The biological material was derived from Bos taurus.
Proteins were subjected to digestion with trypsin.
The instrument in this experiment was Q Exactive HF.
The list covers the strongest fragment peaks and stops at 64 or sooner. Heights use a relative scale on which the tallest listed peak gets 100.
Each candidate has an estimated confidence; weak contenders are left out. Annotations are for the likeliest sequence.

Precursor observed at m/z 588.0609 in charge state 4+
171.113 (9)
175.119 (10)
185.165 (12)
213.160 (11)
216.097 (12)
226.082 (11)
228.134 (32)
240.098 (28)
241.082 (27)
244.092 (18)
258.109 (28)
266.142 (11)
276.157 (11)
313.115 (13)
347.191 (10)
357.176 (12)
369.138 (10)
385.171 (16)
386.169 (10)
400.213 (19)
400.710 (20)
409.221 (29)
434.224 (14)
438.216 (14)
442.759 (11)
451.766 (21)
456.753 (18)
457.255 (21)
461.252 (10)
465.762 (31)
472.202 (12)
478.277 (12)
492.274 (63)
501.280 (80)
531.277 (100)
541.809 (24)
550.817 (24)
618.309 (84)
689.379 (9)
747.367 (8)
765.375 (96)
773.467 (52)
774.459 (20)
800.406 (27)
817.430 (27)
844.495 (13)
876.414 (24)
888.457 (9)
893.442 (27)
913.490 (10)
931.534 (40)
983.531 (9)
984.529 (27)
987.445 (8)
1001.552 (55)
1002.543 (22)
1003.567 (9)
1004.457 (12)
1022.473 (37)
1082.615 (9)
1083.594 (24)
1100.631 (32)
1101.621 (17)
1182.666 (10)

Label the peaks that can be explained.
276.157 y(2) +EK | 347.191 y(3) +A | 434.224 y(4) +S | 531.277 y(5) +P | 266.142 y(5)++ | 618.309 y(6) +S | 765.375 y(7) +F | 893.442 y(8) +Q | 1022.473 y(9) +E | 228.134 b(2) +QV | 478.277 b(4) +IH | 689.379 b(6) +PN | 817.430 b(7) +Q | 409.221 b(7)++ | 465.762 b(8)++ +I | 1001.552 b(9) +A | 501.280 b(9)++ | 1100.631 b(10) +V | 550.817 b(10)++ | 747.367 y(7)-H2O | 876.414 y(8)-NH3 | 438.216 y(8)-H2O++ | 1004.457 y(9)-H2O | 461.252 b(4)-NH3 | 800.406 b(7)-NH3 | 400.213 b(7)-H2O++ | 400.710 b(7)-NH3++ | 913.490 b(8)-NH3 | 456.753 b(8)-H2O++ | 457.255 b(8)-NH3++ | 983.531 b(9)-H2O | 984.529 b(9)-NH3 | 492.274 b(9)-H2O++ | 1082.615 b(10)-H2O | 1083.594 b(10)-NH3 | 541.809 b(10)-H2O++ | 1182.666 b(11)-NH3 | 171.113 int. AV | 185.165 int. VI-CO | 213.160 int. VI | 240.098 int. QE-H2O | 258.109 int. QE | 357.176 int. VQE | 385.171 int. PSAE | 386.169 int. QEQ

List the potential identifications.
{"QVIHPNQIAVVQEQFSPSAEK": "firm"}

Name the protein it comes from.
Citramalyl-CoA lyase, mitochondrial (CLYBL, A6QL68), residues 271 to 291; the same sequence is also encoded elsewhere (other genes: 1).

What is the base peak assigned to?
The peak at m/z 531.277 comes from y(5), that is, the last 5 residues (PSAEK), charge 1+.